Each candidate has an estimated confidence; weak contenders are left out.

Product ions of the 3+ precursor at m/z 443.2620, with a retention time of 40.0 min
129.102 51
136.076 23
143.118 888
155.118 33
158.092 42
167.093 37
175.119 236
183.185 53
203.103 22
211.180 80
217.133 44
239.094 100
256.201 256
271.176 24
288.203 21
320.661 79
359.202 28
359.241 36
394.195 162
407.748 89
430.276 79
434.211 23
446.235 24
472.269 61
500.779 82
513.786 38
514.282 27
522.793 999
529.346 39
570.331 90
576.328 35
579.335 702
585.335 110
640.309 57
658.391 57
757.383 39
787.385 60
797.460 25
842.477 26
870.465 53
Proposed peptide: [+57.0215]-LLTEREVAALR
Conf.: very likely, 90%
Molecular formula: C57H102N18O18
Theoretical neutral mass: 1326.7619 Da
Intensity explained: 75%
Taxon: Homo sapiens
Observed mass: 1326.764 Da
Annotation: [(143.12, "a(1)"), (158.09, "y(1)-NH3"), (175.12, "y(1)"), (256.20, "a(2)"), (271.18, "y(2)-NH3"), (288.20, "y(2)"), (359.24, "y(3)"), (407.75, "y(7)²⁺"), (430.28, "y(4)"), (472.27, "y(8)²⁺"), (513.79, "y(9)-H2O²⁺"), (514.28, "b(4)"), (522.79, "y(9)²⁺"), (529.35, "y(5)"), (570.33, "y(10)-H2O²⁺"), (579.34, "y(10)²⁺"), (658.39, "y(6)"), (797.46, "y(7)-NH3")]

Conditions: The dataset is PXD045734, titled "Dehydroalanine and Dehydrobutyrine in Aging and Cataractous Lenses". Origin (species): Homo sapiens. Sample details: material: lens fiber cells; extract: urea-insoluble fraction; lens region: outer nucleus. Protein cleavage by trypsin. Tandem mass spectra were obtained on Q Exactive by means of HCD fragmentation.